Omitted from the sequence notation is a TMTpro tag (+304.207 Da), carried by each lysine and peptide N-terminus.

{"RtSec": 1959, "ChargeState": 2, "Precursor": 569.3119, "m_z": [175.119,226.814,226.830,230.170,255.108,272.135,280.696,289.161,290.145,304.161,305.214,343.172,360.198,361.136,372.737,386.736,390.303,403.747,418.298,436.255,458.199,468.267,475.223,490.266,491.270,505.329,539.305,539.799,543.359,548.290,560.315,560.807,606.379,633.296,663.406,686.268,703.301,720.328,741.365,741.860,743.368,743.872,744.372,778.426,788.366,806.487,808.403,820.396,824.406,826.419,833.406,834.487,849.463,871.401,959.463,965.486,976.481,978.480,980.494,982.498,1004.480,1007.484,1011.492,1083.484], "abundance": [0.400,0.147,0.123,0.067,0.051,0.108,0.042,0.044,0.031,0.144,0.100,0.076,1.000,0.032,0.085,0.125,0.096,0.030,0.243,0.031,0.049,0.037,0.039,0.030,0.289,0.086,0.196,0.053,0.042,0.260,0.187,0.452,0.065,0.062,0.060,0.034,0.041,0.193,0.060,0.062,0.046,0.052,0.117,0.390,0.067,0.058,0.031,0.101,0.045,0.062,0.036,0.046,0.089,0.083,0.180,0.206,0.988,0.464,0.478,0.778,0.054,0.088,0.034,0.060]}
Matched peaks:
175.12,y1
289.16,y2
360.20,y3
475.22,y4
633.30,y6
720.33,y7
418.30,b1
505.33,b2
606.38,b3
663.41,b4
778.43,b5
849.46,b6
272.14,y2-NH3
343.17,y3-NH3
458.20,y4-NH3
703.30,y7-NH3
390.30,a1
361.14,int STGD
305.21,tag ion
Best candidate: ISTGDANR
Probability correct: 0.99
Alternative assignments: none
Chemical formula: C40[13C]7H81N13[15N]2O17; Explained intensity: 32%; Protein: Phosphoenolpyruvate carboxylase (ppc, Q6MQ73); Observed mass: 1136.609 Da; Order not fixed by the main ion series: none

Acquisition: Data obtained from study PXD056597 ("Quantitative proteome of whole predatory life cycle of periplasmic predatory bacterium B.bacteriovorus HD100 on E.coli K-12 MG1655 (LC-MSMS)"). Derived from Bdellovibrio bacteriovorus HD100. Proteins were proteolysed with trypsin. Spectra were acquired on Orbitrap Fusion Lumos.